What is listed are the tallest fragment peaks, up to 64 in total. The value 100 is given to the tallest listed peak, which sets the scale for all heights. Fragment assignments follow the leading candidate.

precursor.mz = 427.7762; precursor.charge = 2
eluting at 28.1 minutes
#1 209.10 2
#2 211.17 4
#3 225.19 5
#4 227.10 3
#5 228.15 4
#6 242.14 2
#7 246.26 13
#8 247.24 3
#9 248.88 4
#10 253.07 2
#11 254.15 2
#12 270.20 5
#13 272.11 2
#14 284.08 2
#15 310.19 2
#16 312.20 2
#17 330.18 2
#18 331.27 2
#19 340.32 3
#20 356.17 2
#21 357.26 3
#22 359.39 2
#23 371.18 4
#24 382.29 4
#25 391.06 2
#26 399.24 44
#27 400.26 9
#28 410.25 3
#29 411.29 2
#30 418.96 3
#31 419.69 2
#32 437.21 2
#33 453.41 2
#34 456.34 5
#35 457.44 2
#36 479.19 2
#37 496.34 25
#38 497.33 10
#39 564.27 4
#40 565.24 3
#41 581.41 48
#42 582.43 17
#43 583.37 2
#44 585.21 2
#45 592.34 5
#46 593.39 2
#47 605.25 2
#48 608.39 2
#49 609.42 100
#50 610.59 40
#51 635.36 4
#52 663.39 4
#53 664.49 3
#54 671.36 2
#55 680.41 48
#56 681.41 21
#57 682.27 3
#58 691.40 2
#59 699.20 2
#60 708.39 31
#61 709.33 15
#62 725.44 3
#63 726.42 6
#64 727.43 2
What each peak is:
y2-H2O: 228.15
y2: 246.26
b2: 270.20
a3: 371.18
b3-NH3: 382.29
b3: 399.24
b3+i: 400.26
y4: 456.34
b4: 496.34
b4+i: 497.33
b5-NH3: 592.34
b5-NH3+i: 593.39
b5: 609.42
b5+i: 610.59
b6-NH3: 691.40
b6: 708.39
b6+i: 709.33
Peptide call: RIEPLVK
How sure: almost certain
Alternatives: nothing close
Chemical formula: C39H71N11O10 | Intensity explained: 57% | Precursor neutral mass: 853.538 Da

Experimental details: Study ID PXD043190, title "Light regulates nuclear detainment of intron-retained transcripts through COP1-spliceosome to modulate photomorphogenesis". Species of origin: Arabidopsis thaliana. Experimental condition: genotype: DCS5 overexpression (YFP tag); treatment: immunoprecipitation bait DCS5 (YFP tag). The enzyme used for digestion was trypsin. Fragmentation was carried out by HCD, with Orbitrap Fusion as the instrument. Fragments were measured at unit resolution, so match them within 0.5 m/z.